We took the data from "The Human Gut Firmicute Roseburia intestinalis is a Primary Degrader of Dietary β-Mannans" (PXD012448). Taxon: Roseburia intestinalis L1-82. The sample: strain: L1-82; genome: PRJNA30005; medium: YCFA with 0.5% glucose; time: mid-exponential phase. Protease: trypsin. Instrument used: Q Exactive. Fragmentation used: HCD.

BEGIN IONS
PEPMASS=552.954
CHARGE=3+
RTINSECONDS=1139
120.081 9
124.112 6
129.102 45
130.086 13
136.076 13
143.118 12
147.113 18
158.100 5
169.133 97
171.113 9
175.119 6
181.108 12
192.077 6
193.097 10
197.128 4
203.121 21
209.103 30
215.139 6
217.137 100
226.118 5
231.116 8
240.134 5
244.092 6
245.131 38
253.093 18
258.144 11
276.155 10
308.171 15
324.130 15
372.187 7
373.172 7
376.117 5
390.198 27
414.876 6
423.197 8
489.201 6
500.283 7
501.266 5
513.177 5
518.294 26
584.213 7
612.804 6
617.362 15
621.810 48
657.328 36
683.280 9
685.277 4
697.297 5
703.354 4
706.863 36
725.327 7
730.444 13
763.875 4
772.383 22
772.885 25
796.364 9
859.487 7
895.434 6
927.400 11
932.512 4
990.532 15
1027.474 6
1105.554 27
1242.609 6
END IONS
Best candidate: IMVAHDMELVKNEK
Confidence: 99%
Could also be: none in contention
Modified residues: none
Chemical formula: C71H121N19O22S2
Bond coverage: 13 of 13
Source protein: GDP-mannose 4,6-dehydratase (gmd, C7G787)
Precursor neutral mass: 1655.840 Da
Residues whose order the peaks leave open: none
Fragment assignments:
y1-H2O 129.102
y1-NH3 130.086
int. VA-CO 143.118
y1 147.113
int. VA 171.113
int. AH-CO 181.108
int. MV-CO 203.121
int. AH 209.103
a2 217.137
int. MV 231.116
int. NE 244.092
b2 245.131
int. HD 253.093
y2-H2O 258.144
y2 276.155
int. VAH 308.171
int. AHD 324.130
y3-H2O 372.187
y3-NH3 373.172
int. DME 376.117
y3 390.198
int. VAHD 423.197
int. DMEL 489.201
y4-H2O 500.283
y4-NH3 501.266
int. HDME 513.177
y4 518.294
y10-H2O++ 612.804
y5 617.362
y10++ 621.810
y11++ 657.328
y12++ 706.863
y6 730.444
y13-NH3++ 763.875
y13++ 772.383
y13++ 13C 772.885
y7 859.487
b8 927.400
y8 990.532
y9 1105.554
y10 1242.609